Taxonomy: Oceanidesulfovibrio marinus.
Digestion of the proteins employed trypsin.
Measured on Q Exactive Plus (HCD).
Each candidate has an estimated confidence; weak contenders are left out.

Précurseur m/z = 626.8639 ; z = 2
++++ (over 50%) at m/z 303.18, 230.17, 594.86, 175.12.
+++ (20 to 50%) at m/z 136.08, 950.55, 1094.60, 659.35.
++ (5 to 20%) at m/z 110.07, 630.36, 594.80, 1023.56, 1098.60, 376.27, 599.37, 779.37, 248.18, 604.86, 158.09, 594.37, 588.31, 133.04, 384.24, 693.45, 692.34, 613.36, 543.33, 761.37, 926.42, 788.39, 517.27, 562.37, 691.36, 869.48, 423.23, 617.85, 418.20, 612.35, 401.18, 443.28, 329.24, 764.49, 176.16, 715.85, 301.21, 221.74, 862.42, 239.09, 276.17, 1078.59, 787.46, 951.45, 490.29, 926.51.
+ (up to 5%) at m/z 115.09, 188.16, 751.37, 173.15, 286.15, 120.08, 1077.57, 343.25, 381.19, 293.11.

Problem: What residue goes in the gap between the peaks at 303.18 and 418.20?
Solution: Peak-to-peak difference 115.02; matches aspartate (D), residue mass 115.03.

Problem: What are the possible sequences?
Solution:
1. [TMT6plex]-PGPIVAADGAR, firm

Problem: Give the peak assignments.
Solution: y1 175.12; y3 303.18; y4 418.20; y7 659.35; y9 869.48; y10 926.51; b2 384.24; b5 693.45; b6 764.49; b8 950.55; y1-NH3 158.09; y3-NH3 286.15; y4-NH3 401.18; precursor-H2O(2+) 617.85; tag ion 230.17

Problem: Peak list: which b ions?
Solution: b2, b5, b6 and b8.

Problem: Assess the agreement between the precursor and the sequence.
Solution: Theory gives m/z 626.8642; the error is then -0.5 ppm.